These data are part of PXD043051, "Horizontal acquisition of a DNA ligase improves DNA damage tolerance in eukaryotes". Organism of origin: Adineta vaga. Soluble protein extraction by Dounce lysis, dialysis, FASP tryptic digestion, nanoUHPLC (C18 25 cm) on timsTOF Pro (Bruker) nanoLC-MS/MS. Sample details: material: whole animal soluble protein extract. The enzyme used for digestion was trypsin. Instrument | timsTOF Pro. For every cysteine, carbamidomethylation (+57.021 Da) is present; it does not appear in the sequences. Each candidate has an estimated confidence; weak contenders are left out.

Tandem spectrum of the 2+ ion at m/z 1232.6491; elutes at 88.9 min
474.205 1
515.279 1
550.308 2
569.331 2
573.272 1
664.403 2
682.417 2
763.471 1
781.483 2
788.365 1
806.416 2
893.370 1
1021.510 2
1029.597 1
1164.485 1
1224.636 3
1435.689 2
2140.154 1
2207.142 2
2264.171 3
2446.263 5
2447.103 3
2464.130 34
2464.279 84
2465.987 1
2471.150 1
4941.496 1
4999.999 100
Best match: SIGPLTIVFTGSGNVSQGAQEVFR
How sure: 90%
PTMs: none
Formula: C109H174N30O35
Matched intensity: 40%
Backbone bonds with an ion: 9 of 23
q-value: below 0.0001
Precursor neutral mass: 2463.284 Da
Residues whose order the peaks leave open: S1-I2, P4-T6, F9-T10, G11-V15, S16-Q17, G18-Q20, E21-R24
Interpreted peaks: {"550.308": "y(4)", "569.331": "b(6)", "664.403": "b(7)-H2O", "682.417": "b(7)", "763.471": "b(8)-H2O", "781.483": "b(8)", "806.416": "y(7)", "1021.510": "y(9)", "1029.597": "b(10)", "1435.689": "y(14)", "2207.142": "y(21)", "2264.171": "y(22)", "2464.279": "prec"}